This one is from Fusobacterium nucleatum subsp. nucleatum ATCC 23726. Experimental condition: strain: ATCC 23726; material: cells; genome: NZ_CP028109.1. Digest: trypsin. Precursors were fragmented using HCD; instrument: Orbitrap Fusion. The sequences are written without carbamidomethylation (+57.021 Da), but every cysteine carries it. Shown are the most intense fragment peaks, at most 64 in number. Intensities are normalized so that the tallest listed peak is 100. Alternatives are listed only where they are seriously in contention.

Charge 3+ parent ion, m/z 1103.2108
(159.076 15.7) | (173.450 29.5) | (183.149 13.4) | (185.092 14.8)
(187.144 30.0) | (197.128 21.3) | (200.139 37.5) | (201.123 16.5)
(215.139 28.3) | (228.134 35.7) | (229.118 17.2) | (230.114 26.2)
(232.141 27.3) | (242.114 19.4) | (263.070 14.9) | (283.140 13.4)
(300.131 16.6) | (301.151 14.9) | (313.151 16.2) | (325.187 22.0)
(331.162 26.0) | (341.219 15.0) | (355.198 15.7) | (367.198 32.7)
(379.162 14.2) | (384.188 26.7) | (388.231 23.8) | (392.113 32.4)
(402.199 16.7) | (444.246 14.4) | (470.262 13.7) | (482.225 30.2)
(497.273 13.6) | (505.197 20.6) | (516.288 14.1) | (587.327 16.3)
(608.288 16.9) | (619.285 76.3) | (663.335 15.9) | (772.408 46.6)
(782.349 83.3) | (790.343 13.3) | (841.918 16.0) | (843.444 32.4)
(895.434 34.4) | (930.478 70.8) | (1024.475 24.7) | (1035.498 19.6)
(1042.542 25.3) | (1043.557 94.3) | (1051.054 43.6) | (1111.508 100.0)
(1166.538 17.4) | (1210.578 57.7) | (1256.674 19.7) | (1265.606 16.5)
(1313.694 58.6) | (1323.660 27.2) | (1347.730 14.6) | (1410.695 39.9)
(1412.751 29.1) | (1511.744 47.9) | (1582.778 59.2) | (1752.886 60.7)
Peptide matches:
- ITTGAASGYASYGNQIGIATSLVSEIYHDGYK | 90%
Modifications: none
Formula: C147H223N37O50
Precursor mass error: +1.8 ppm
Organism: Fusobacterium nucleatum
Explained peaks: 159.08 is int TG, 187.14 is a2, 197.13 is b2-H2O, 201.12 is int SL, 215.14 is b2, 230.11 is int TGA, 300.13 is int GNQ, 301.15 is int TGAA, 331.16 is int TTGA, 355.20 is b4-H2O, 367.20 is y3, 379.16 is int ASGY, 444.25 is b5, 482.23 is y4, 497.27 is b6-H2O, 619.29 is y5, 782.35 is y6, 895.43 is y7, 1024.48 is y8, 1111.51 is y9, 1210.58 is y10, 1323.66 is y11, 1410.70 is y12, 1511.74 is y13, 1582.78 is y14, 1752.89 is y16
Likely interfering peptide: NILEETKVDPANIDEVIVGNVLSAGQAQGVGR [z=3] - 228.13 is b2, 232.14 is y2, 341.22 is b3, 388.23 is y4, 470.26 is b4, 516.29 is y5, 587.33 is y6, 772.41 is y8, 843.44 is y9, 930.48 is y10, 1042.54 is b9, 1043.56 is y11, 1256.67 is y13, 1313.69 is y14